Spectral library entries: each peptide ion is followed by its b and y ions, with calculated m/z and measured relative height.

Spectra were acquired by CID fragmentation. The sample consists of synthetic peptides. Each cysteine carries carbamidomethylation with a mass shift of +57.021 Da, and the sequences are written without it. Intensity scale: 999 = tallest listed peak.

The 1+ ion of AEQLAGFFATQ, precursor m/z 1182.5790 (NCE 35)
- m/z=466.230; height=30; id=y4
- m/z=613.298; height=50; id=y5
- m/z=670.320; height=170; id=y6
- m/z=717.357; height=370; id=b7
- m/z=741.357; height=150; id=y7
- m/z=854.441; height=100; id=y8
- m/z=864.425; height=679; id=b8
- m/z=935.462; height=999; id=b9
- m/z=982.499; height=140; id=y9
- m/z=1036.510; height=889; id=b10
- m/z=1111.542; height=50; id=y10

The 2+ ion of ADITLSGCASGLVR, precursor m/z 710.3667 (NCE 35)
- m/z=274.187; height=110; id=y2
- m/z=300.155; height=20; id=b3
- m/z=387.271; height=60; id=y3
- m/z=401.203; height=110; id=b4
- m/z=444.293; height=240; id=y4
- m/z=453.727; height=10; id=y9++
- m/z=510.269; height=30; id=y10++
- m/z=514.287; height=210; id=b5
- m/z=531.325; height=220; id=y5
- m/z=560.793; height=150; id=y11++
- m/z=601.319; height=190; id=b6
- m/z=602.362; height=190; id=y6
- m/z=617.335; height=160; id=y12++
- m/z=658.341; height=50; id=b7
- m/z=674.848; height=50; id=y13++
- m/z=762.393; height=190; id=y7
- m/z=818.371; height=60; id=b8
- m/z=819.414; height=699; id=y8
- m/z=889.408; height=130; id=b9
- m/z=906.446; height=999; id=y9
- m/z=976.440; height=140; id=b10
- m/z=1019.530; height=240; id=y10
- m/z=1033.462; height=40; id=b11
- m/z=1120.578; height=120; id=y11
- m/z=1146.546; height=150; id=b12
- m/z=1245.614; height=170; id=b13

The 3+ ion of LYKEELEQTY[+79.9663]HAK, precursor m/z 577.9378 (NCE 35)
- m/z=218.150; height=20; id=y2
- m/z=277.155; height=70; id=b2
- m/z=350.147; height=40; id=y5++
- m/z=355.209; height=20; id=y3
- m/z=388.713; height=20; id=b6++
- m/z=405.250; height=240; id=b3
- m/z=414.176; height=60; id=y6++
- m/z=453.234; height=50; id=b7++
- m/z=478.697; height=30; id=y7++
- m/z=517.264; height=50; id=b8++
- m/z=534.292; height=70; id=b4
- m/z=535.239; height=60; id=y8++
- m/z=567.787; height=20; id=b9++
- m/z=598.238; height=130; id=y4
- m/z=599.761; height=10; id=y9++
- m/z=663.335; height=60; id=b5
- m/z=664.282; height=170; id=y10++
- m/z=699.286; height=240; id=y5
- m/z=728.329; height=999; id=y11++
- m/z=757.832; height=50; id=b11++
- m/z=776.419; height=90; id=b6
- m/z=793.350; height=90; id=b12++
- m/z=809.861; height=559; id=y12++
- m/z=827.345; height=20; id=y6
- m/z=905.461; height=100; id=b7
- m/z=956.387; height=20; id=y7
- m/z=1033.520; height=10; id=b8

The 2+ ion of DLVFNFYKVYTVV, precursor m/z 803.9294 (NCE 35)
- m/z=318.202; height=20; id=y3
- m/z=328.187; height=20; id=b3
- m/z=475.255; height=10; id=b4
- m/z=481.266; height=20; id=y4
- m/z=589.298; height=10; id=b5
- m/z=645.332; height=20; id=b10++
- m/z=695.856; height=150; id=b11++
- m/z=708.429; height=20; id=y6
- m/z=736.366; height=999; id=b6
- m/z=745.390; height=170; id=b12++
- m/z=746.416; height=70; id=y12++
- m/z=871.492; height=30; id=y7
- m/z=899.430; height=50; id=b7
- m/z=1018.561; height=10; id=y8
- m/z=1027.525; height=20; id=b8
- m/z=1126.593; height=50; id=b9
- m/z=1132.604; height=10; id=y9
- m/z=1279.672; height=20; id=y10
- m/z=1289.656; height=70; id=b10
- m/z=1390.704; height=50; id=b11

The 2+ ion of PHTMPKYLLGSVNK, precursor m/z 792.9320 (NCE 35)
- m/z=235.119; height=298; id=b2
- m/z=261.156; height=88; id=y2
- m/z=336.167; height=105; id=b3
- m/z=360.224; height=35; id=y3
- m/z=428.213; height=18; id=b7++
- m/z=447.256; height=53; id=y4
- m/z=467.207; height=105; id=b4
- m/z=484.755; height=53; id=b8++
- m/z=504.278; height=158; id=y5
- m/z=511.306; height=35; id=y9++
- m/z=541.297; height=53; id=b9++
- m/z=559.832; height=105; id=y10++
- m/z=564.260; height=35; id=b5
- m/z=569.807; height=18; id=b10++
- m/z=613.324; height=53; id=b11++
- m/z=617.362; height=158; id=y6
- m/z=625.352; height=53; id=y11++
- m/z=662.858; height=105; id=b12++
- m/z=675.876; height=158; id=y12++
- m/z=692.355; height=70; id=b6
- m/z=719.879; height=210; id=b13++
- m/z=730.446; height=140; id=y7
- m/z=744.406; height=315; id=y13++
- m/z=855.418; height=35; id=b7
- m/z=893.509; height=123; id=y8
- m/z=968.502; height=105; id=b8
- m/z=1021.604; height=53; id=y9
- m/z=1081.586; height=210; id=b9
- m/z=1118.657; height=999; id=y10
- m/z=1138.608; height=88; id=b10
- m/z=1225.640; height=70; id=b11
- m/z=1249.697; height=245; id=y11
- m/z=1324.708; height=140; id=b12
- m/z=1350.745; height=596; id=y12
- m/z=1438.751; height=105; id=b13

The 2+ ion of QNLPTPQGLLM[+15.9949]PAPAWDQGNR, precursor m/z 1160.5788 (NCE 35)
- m/z=474.242; height=110; id=y4
- m/z=554.293; height=20; id=b5
- m/z=589.269; height=80; id=y5
- m/z=775.348; height=90; id=y6
- m/z=836.426; height=20; id=b8
- m/z=846.385; height=10; id=y7
- m/z=883.936; height=400; id=y16++
- m/z=934.460; height=10; id=y17++
- m/z=943.438; height=559; id=y8
- m/z=949.510; height=30; id=b9
- m/z=982.986; height=619; id=y18++
- m/z=1014.475; height=40; id=y9
- m/z=1039.528; height=250; id=y19++
- m/z=1062.594; height=80; id=b10
- m/z=1096.549; height=30; id=y20++
- m/z=1111.528; height=999; id=y10
- m/z=1209.630; height=140; id=b11
- m/z=1258.563; height=420; id=y11
- m/z=1371.647; height=150; id=y12
- m/z=1377.719; height=120; id=b13
- m/z=1484.731; height=40; id=y13
- m/z=1541.753; height=130; id=y14
- m/z=1545.809; height=40; id=b15
- m/z=1731.889; height=40; id=b16
- m/z=1766.864; height=210; id=y16
- m/z=1846.916; height=50; id=b17
- m/z=1867.912; height=10; id=y17
- m/z=1964.965; height=60; id=y18
- m/z=1974.974; height=10; id=b18

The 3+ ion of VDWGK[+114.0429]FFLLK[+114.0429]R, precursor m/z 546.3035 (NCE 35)
- m/z=175.119; height=60; id=y1
- m/z=215.103; height=180; id=b2
- m/z=265.674; height=80; id=y3++
- m/z=322.216; height=100; id=y4++
- m/z=395.750; height=110; id=y5++
- m/z=401.182; height=80; id=b3
- m/z=417.257; height=579; id=y2
- m/z=424.208; height=40; id=b6++
- m/z=458.203; height=50; id=b4
- m/z=469.285; height=220; id=y6++
- m/z=497.743; height=150; id=b7++
- m/z=530.341; height=759; id=y3
- m/z=554.285; height=50; id=b8++
- m/z=590.353; height=110; id=y7++
- m/z=610.827; height=60; id=b9++
- m/z=618.864; height=270; id=y8++
- m/z=643.425; height=549; id=y4
- m/z=700.341; height=120; id=b5
- m/z=711.904; height=999; id=y9++
- m/z=731.896; height=120; id=b10++
- m/z=769.417; height=220; id=y10++
- m/z=790.493; height=110; id=y5
- m/z=847.410; height=100; id=b6
- m/z=937.562; height=30; id=y6
- m/z=994.478; height=70; id=b7
- m/z=1107.562; height=50; id=b8

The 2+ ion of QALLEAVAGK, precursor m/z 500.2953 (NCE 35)
- m/z=147.113; height=10; id=y1
- m/z=200.103; height=80; id=b2
- m/z=204.134; height=130; id=y2
- m/z=275.171; height=470; id=y3
- m/z=313.187; height=130; id=b3
- m/z=344.205; height=70; id=y7++
- m/z=374.240; height=230; id=y4
- m/z=400.747; height=190; id=y8++
- m/z=426.271; height=60; id=b4
- m/z=445.277; height=789; id=y5
- m/z=555.314; height=30; id=b5
- m/z=574.320; height=999; id=y6
- m/z=626.351; height=30; id=b6
- m/z=687.404; height=420; id=y7
- m/z=725.419; height=20; id=b7
- m/z=796.456; height=20; id=b8
- m/z=800.488; height=250; id=y8
- m/z=853.478; height=20; id=b9
- m/z=871.525; height=20; id=y9

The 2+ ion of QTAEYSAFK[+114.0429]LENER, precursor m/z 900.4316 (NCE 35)
- m/z=304.162; height=100; id=y2
- m/z=418.204; height=500; id=y3
- m/z=430.193; height=60; id=b4
- m/z=525.272; height=20; id=y7++
- m/z=547.247; height=619; id=y4
- m/z=560.791; height=20; id=y8++
- m/z=570.770; height=30; id=b9++
- m/z=593.257; height=60; id=b5
- m/z=604.307; height=60; id=y9++
- m/z=627.312; height=10; id=b10++
- m/z=660.331; height=999; id=y5
- m/z=680.289; height=40; id=b6
- m/z=685.839; height=340; id=y10++
- m/z=748.854; height=20; id=b12++
- m/z=750.360; height=120; id=y11++
- m/z=751.326; height=110; id=b7
- m/z=785.878; height=280; id=y12++
- m/z=813.376; height=30; id=b13++
- m/z=836.402; height=130; id=y13++
- m/z=902.469; height=60; id=y6
- m/z=1049.537; height=679; id=y7
- m/z=1120.575; height=440; id=y8
- m/z=1140.532; height=180; id=b9
- m/z=1207.607; height=649; id=y9
- m/z=1253.616; height=90; id=b10
- m/z=1370.670; height=270; id=y10
- m/z=1382.659; height=130; id=b11
- m/z=1496.702; height=40; id=b12
- m/z=1499.713; height=70; id=y11
- m/z=1570.750; height=70; id=y12
- m/z=1625.744; height=50; id=b13

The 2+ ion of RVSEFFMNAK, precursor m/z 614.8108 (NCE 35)
- m/z=218.150; height=190; id=y2
- m/z=256.177; height=30; id=b2
- m/z=305.655; height=20; id=y5++
- m/z=310.164; height=60; id=b5++
- m/z=332.193; height=210; id=y3
- m/z=343.209; height=90; id=b3
- m/z=379.189; height=30; id=y6++
- m/z=383.698; height=60; id=b6++
- m/z=443.710; height=170; id=y7++
- m/z=449.218; height=80; id=b7++
- m/z=463.233; height=200; id=y4
- m/z=472.251; height=500; id=b4
- m/z=487.226; height=70; id=y8++
- m/z=506.239; height=80; id=b8++
- m/z=536.760; height=90; id=y9++
- m/z=541.758; height=470; id=b9++
- m/z=610.302; height=20; id=y5
- m/z=619.320; height=180; id=b5
- m/z=757.370; height=290; id=y6
- m/z=766.388; height=969; id=b6
- m/z=886.413; height=40; id=y7
- m/z=897.429; height=999; id=b7
- m/z=973.445; height=90; id=y8
- m/z=1011.472; height=659; id=b8
- m/z=1072.513; height=100; id=y9
- m/z=1082.509; height=749; id=b9

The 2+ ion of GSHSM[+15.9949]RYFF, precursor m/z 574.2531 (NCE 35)
- m/z=282.120; height=50; id=b3
- m/z=313.155; height=80; id=y2
- m/z=336.648; height=20; id=b6++
- m/z=369.152; height=40; id=b4
- m/z=418.179; height=130; id=b7++
- m/z=491.714; height=999; id=b8++
- m/z=502.226; height=539; id=y7++
- m/z=516.187; height=30; id=b5
- m/z=545.742; height=40; id=y8++
- m/z=632.319; height=50; id=y4
- m/z=672.288; height=30; id=b6
- m/z=779.354; height=70; id=y5
- m/z=835.352; height=120; id=b7
- m/z=866.387; height=250; id=y6
- m/z=982.420; height=40; id=b8

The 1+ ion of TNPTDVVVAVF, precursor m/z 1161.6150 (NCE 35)
- m/z=628.294; height=20; id=b6
- m/z=727.362; height=80; id=b7
- m/z=826.430; height=110; id=b8
- m/z=897.468; height=360; id=b9
- m/z=946.524; height=30; id=y9
- m/z=996.536; height=999; id=b10

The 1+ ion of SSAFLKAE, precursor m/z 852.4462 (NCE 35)
- m/z=347.193; height=120; id=y3
- m/z=393.177; height=80; id=b4
- m/z=460.277; height=140; id=y4
- m/z=506.261; height=390; id=b5
- m/z=607.345; height=60; id=y5
- m/z=634.356; height=160; id=b6
- m/z=678.382; height=50; id=y6
- m/z=705.393; height=999; id=b7
- m/z=765.414; height=70; id=y7